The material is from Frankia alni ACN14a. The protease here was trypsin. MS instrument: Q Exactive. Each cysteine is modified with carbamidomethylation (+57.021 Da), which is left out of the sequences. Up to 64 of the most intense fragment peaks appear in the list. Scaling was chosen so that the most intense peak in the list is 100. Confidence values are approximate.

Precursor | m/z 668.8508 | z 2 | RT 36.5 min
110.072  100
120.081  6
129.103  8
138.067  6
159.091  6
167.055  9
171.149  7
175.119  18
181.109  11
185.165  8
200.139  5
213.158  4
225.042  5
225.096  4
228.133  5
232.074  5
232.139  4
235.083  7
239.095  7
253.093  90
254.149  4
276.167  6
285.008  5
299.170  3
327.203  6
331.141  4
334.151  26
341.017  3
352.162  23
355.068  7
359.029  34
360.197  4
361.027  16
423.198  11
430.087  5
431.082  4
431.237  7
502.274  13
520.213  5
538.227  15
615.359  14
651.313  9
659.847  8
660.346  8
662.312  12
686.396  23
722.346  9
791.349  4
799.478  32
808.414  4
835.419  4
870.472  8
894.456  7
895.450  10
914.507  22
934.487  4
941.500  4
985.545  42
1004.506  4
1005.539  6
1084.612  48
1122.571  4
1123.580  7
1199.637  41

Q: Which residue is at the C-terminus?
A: Arginine, symbol R.

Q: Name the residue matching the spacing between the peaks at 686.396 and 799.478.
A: Difference 113.082, in line with leucine or isoleucine (L/I) (residue mass 113.084).

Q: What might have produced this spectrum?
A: HDVADLALAAQGR
ID confidence: 99%

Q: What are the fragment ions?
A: {"Imm-H": 110.072, "b2+": 253.093, "y11+": 1084.612, "y10+": 985.545, "y12+": 1199.637, "y8+": 799.478, "b3-H2O+": 334.151, "y7+": 686.396, "b3+": 352.162, "y9+": 914.507, "y1+": 175.119, "b5+": 538.227, "y6+": 615.359, "y5+": 502.274, "b4+": 423.198, "b6+": 651.313, "b7+": 722.346, "prec-NH3++": 660.346, "prec-H2O++": 659.847, "y4+": 431.237, "b2-H2O+": 235.083, "ALAA internal": 327.203, "b5-H2O+": 520.213, "a2+": 225.096, "y3+": 360.197, "y2+": 232.139}

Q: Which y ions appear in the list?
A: y1, y2, y3, y4, y5, y6, y7, y8, y9, y10, y11 and y12.

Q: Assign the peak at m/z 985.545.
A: The ion y10+ accounts for m/z 985.545: the last 10 residues (ADLALAAQGR), charge 1+.

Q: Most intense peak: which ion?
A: What appears at m/z 110.072 is Imm-H, namely the immonium ion of histidine.

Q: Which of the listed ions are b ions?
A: b2, b3, b4, b5, b6 and b7.